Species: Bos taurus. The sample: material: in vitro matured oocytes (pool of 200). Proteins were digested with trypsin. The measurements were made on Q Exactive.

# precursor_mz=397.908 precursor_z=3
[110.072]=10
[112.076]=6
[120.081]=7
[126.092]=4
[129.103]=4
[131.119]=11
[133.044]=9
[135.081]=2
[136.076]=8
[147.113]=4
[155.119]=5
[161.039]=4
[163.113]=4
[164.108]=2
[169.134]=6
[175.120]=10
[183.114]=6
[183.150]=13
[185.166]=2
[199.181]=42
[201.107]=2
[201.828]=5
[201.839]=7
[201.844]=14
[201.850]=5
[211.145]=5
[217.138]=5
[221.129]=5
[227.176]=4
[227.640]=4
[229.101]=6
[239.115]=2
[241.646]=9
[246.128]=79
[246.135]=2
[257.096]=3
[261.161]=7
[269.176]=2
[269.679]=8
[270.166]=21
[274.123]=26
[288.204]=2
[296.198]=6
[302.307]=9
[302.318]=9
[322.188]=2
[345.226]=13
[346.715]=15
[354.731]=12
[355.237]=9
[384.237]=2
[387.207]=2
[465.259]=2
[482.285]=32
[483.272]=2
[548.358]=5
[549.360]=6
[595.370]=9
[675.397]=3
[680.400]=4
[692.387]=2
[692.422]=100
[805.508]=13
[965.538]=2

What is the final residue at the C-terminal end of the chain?
Arginine, R.

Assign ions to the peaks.
110.072 -> imm(H); 133.044 -> imm(C(cam)); 175.120 -> y1+; 183.150 -> internal-LP-CO; 199.181 -> a2+; 211.145 -> internal-LP; 227.176 -> b2+; 241.646 -> y4++; 246.128 -> internal-LC(+57.02)-CO; 269.176 -> y7+++; 274.123 -> internal-LC(+57.02); 288.204 -> y2+; 345.226 -> y3+; 346.715 -> y6++; 387.207 -> b3+; 465.259 -> y4-NH3+; 482.285 -> y4+; 483.272 -> y8++; 595.370 -> y5+; 675.397 -> y6-NH3+; 692.422 -> y6+; 805.508 -> y7+; 965.538 -> y8+

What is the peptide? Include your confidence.
* LLC(+57.02)LPIHGIR - 0.99